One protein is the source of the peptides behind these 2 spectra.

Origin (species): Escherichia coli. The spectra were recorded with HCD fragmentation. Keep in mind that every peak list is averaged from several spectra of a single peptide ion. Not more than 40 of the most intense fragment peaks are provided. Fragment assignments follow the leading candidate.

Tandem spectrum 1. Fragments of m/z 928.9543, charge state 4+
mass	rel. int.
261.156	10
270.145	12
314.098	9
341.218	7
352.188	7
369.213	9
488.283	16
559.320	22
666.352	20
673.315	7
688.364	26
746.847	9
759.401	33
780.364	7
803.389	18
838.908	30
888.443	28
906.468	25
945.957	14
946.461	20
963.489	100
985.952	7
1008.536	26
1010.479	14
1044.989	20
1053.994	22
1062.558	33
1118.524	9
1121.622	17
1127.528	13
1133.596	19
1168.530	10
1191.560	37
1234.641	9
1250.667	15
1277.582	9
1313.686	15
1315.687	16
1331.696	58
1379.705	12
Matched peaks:
  261.156 y2 +NK
  488.283 y4 +LN
  559.320 y5 +A
  688.364 y6 +E
  759.401 y7 +A
  906.468 y8 +F
  963.489 y9 +G
  1062.558 y10 +V
  1133.596 y11 +A
  1234.641 y12 +T
  1331.696 y13 +P
  666.352 y13²⁺
  673.315 b11²⁺
  746.847 b12²⁺ +F
  803.389 b13²⁺ +L
  838.908 b14²⁺ +A
  888.443 b15²⁺ +V
  945.957 b16²⁺ +D
  1010.479 b17²⁺ +E
  1053.994 b18²⁺ +S
  1127.528 b19²⁺ +F
  1191.560 b20²⁺ +Q
  946.461 y9-NH3
  1313.686 y13-H2O
  1044.989 b18-H2O²⁺
  1118.524 b19-H2O²⁺
  270.145 internal PTA
  369.213 internal PTAV
Candidate: KKPVNSWTC(+57.02)EDFLAVDESFQPTAVGFAEALNNK
Match confidence: 99%

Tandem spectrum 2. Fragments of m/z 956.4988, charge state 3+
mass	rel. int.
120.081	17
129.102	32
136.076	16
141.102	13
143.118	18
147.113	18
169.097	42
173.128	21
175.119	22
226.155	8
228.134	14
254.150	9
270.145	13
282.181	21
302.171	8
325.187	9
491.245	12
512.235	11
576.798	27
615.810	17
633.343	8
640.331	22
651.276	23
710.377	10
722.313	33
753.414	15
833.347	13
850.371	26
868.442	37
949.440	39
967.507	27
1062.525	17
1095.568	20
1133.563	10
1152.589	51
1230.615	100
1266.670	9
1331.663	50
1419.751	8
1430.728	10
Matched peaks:
  147.113 y1 +K
  491.245 y4 +TQD
  651.276 y5 +C(+57.02)
  722.313 y6 +A
  850.371 y7 +Q
  949.440 y8 +V
  1062.525 y9 +I
  1133.563 y10 +A
  1230.615 y11 +P
  615.810 y11²⁺
  1331.663 y12 +T
  1430.728 y13 +V
  226.155 b2 +KP
  640.331 b6
  753.414 b7 +L
  868.442 b8 +D
  967.507 b9 +V
  1095.568 b10 +Q
  1152.589 b11 +G
  576.798 b11²⁺
  633.343 b12²⁺ +I
  129.102 y1-H2O
  833.347 y7-NH3
  169.097 b3-H2O²⁺
  1419.751 b14-H2O
  710.377 b14-H2O²⁺
  228.134 internal VQ
  270.145 internal TPA
  282.181 internal PAI
  302.171 internal TVT
  512.235 internal PEDAV
Candidate: KPEDAVLDVQGIATVTPAIVQAC(+57.02)TQDK
Match confidence: 99%

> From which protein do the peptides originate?
Acid stress chaperone HdeA (hdeA, P0AES9).

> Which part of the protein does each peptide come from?
KKPVNSWTCEDFLAVDESFQPTAVGFAEALNNK (31-63), KPEDAVLDVQGIATVTPAIVQACTQDK (65-91).

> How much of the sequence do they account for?
Coverage 55% (60/110 residues).